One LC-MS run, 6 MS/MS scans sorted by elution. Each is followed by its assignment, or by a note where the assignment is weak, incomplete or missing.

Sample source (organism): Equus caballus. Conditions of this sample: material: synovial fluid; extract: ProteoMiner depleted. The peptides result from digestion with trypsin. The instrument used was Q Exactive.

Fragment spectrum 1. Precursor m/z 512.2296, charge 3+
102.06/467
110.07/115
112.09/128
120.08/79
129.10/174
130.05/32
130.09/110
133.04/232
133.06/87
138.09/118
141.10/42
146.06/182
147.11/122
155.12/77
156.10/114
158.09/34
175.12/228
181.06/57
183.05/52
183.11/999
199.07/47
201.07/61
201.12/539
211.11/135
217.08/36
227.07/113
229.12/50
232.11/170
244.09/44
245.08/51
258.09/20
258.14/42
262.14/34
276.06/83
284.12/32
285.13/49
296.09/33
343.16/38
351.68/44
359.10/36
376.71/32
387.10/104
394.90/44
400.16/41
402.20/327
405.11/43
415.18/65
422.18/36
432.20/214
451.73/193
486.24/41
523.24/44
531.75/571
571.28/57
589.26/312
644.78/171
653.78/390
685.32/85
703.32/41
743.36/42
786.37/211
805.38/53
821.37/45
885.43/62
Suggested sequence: EVEDC(+57.02)VTNRPC(+57.02)R (confident, 99%)
Modified residues: carbamidomethylation on C5 and carbamidomethylation on C11
Calculated mass: 1533.6664 Da
Error: +0.4 ppm
Taxon: Equus caballus
Fragment matches:
- 102.06: a1
- 112.09: R-17 immonium
- 133.04: C(cam) immonium
- 158.09: y1-17
- 175.12: y1
- 201.12: a2
- 211.11: b2-18
- 217.08: int(ED-28)
- 227.07: int(ED-18)
- 229.12: b2
- 245.08: int(ED)
- 258.09: int(PC(+57.02))
- 276.06: int(DC(+57.02))
- 343.16: y5-17^2+
- 351.68: y5^2+
- 387.10: int(EDC(+57.02)-18)
- 402.20: y6^2+
- 405.11: int(EDC(+57.02))
- 415.18: y3-17
- 432.20: y3
- 451.73: y7^2+
- 523.24: y8-17^2+
- 531.75: y8^2+
- 571.28: y4-17
- 589.26: y9^2+
- 644.78: y10-18^2+
- 653.78: y10^2+
- 685.32: y5-17
- 703.32: y11^2+
- 786.37: y6-17
- 885.43: y7-17

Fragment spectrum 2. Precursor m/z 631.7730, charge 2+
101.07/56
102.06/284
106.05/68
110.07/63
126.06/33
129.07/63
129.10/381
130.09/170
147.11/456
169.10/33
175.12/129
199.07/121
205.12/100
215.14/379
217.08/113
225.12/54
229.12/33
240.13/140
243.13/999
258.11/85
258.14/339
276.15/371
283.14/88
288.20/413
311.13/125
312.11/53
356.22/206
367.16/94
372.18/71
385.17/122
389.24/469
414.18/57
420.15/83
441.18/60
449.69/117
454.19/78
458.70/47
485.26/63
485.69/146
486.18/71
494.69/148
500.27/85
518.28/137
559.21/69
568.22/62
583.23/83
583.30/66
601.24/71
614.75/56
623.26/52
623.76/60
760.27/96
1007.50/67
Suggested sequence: no reliable match

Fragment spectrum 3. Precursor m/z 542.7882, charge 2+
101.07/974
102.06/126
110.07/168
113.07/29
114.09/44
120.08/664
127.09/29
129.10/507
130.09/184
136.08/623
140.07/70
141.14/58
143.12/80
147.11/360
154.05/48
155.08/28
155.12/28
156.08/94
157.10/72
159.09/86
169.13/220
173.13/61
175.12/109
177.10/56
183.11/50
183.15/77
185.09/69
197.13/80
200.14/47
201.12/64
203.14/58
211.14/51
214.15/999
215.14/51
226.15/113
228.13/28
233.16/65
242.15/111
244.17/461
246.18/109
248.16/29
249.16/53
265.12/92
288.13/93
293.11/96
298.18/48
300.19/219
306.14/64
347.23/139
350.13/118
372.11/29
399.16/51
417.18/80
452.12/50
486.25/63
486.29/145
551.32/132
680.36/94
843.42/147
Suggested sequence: LQYELQYK (leaning, 80%); alternatively anything else (doubtful, 20%)
Fragment matches:
- 101.07: Q immonium
- 102.06: E immonium
- 129.10: y1-18
- 130.09: y1-17
- 136.08: Y immonium
- 147.11: y1
- 214.15: a2
- 242.15: b2
- 551.32: y4
- 680.36: y5
- 843.42: y6

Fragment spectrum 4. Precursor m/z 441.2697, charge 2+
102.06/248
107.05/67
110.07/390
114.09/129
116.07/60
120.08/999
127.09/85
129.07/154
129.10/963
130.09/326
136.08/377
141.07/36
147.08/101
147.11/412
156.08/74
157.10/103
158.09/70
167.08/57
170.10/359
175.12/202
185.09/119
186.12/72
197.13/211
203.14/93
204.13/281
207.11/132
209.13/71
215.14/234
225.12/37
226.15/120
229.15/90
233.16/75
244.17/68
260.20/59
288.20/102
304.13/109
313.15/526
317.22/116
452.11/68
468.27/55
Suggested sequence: unknown

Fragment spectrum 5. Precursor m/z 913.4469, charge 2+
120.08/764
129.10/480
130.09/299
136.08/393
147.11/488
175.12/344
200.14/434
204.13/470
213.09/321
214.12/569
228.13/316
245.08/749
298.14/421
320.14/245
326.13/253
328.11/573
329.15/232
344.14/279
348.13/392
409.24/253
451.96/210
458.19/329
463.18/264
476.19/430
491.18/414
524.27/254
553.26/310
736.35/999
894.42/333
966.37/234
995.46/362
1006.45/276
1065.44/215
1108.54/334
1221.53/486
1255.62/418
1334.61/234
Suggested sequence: EDVNIFLTGTPDDYVK (confident, 99%)
Modified residues: none
Calculated mass: 1824.8782 Da
Error: +0.6 ppm
Taxon: Equus caballus
Fragment matches:
- 120.08: F immonium
- 129.10: y1-18
- 130.09: y1-17
- 136.08: Y immonium
- 147.11: y1
- 200.14: int(NI-28)
- 213.09: int(PD)
- 214.12: int(VN)
- 228.13: int(NI)
- 245.08: b2
- 326.13: b3-18
- 328.11: int(PDD)
- 329.15: int(DVN)
- 344.14: b3
- 409.24: y3
- 458.19: b4
- 491.18: int(PDDY)
- 524.27: y4
- 553.26: b5-18
- 736.35: y6
- 894.42: y8
- 995.46: y9
- 1108.54: y10
- 1255.62: y11

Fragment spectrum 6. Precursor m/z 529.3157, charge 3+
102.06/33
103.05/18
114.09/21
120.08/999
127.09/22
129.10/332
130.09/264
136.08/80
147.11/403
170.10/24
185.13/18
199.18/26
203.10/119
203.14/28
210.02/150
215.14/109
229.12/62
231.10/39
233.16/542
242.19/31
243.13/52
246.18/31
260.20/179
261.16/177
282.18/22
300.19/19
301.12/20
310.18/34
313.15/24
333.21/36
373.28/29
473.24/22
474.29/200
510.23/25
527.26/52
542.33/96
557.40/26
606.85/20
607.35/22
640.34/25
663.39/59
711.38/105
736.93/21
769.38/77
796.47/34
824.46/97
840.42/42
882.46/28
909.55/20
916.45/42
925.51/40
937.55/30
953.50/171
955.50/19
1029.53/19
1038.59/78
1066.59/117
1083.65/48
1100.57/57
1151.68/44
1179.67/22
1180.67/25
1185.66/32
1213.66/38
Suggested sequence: LFLEPSRADIALLK (confident, 99%)
Modified residues: none
Calculated mass: 1584.9239 Da
Error: +0.8 ppm
Taxon: Equus caballus
Fragment matches:
- 102.06: E immonium
- 120.08: F immonium
- 129.10: y1-18
- 130.09: y1-17
- 147.11: y1
- 185.13: int(IA)
- 215.14: int(LE-28)
- 229.12: int(DI)
- 233.16: a2
- 242.19: y2-18
- 243.13: int(LE)
- 260.20: y2
- 261.16: b2
- 373.28: y3
- 527.26: int(PSRAD)
- 542.33: y10^2+
- 557.40: y5
- 606.85: y11^2+
- 607.35: y11^2+ M+1
- 640.34: int(PSRADI)
- 663.39: y12^2+
- 736.93: y13^2+
- 1029.53: b9
- 1083.65: y10
- 1185.66: a11
- 1213.66: b11